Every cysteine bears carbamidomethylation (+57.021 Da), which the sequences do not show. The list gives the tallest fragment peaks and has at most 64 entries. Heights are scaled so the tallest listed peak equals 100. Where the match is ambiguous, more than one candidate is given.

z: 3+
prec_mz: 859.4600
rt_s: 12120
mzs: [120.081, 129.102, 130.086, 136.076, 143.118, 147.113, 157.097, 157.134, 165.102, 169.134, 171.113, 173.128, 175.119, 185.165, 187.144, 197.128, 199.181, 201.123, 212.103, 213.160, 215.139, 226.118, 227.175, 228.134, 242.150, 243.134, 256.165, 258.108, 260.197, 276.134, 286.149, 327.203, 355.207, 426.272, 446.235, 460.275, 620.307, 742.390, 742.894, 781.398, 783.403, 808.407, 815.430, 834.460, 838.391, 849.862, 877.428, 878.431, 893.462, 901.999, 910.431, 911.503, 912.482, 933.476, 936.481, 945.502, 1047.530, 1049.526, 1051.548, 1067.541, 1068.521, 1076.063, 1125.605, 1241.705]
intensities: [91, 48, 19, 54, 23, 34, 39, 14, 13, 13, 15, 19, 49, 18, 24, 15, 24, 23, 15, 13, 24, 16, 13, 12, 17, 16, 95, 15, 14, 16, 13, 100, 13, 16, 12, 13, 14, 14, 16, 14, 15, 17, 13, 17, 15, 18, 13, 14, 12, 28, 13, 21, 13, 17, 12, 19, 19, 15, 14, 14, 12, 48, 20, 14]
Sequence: (carb)-LVAVGGFSPNVNHGELLNAAIEALK
How sure: 90%
Modified residues: carbamylation on the N-terminus; Molecular formula: C115H186N32O35; Calculated monoisotopic mass: 2575.3758 Da; Precursor error: -6.9 ppm; Matched intensity: 52%; Cleavages seen: 10 of 24; Taxon: Homo sapiens; Precursor neutral mass: 2575.358 Da
Fragment ions:
120.08 immonium F
129.10 a1
130.09 y1-NH3
143.12 int. VA-CO
147.11 y1
157.10 b1
171.11 int. VA
199.18 int. LL-CO
212.10 int. PN
215.14 int. EL-CO
227.18 int. LL
228.13 int. LN
243.13 int. EL
256.17 b2
260.20 y2
327.20 b3
426.27 b4
460.28 y4
902.00 y17++
945.50 y18++
1067.54 b11-NH3
1076.06 y21++
1125.61 y22++
1241.71 y12

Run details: The sample analysed here came from Homo sapiens. Conditions of this sample: run type: fraction series; strain: HEK293; material: cells; dose: 250 µg peptide; fraction: 03. Digested with trypsin. Precursors were fragmented using HCD.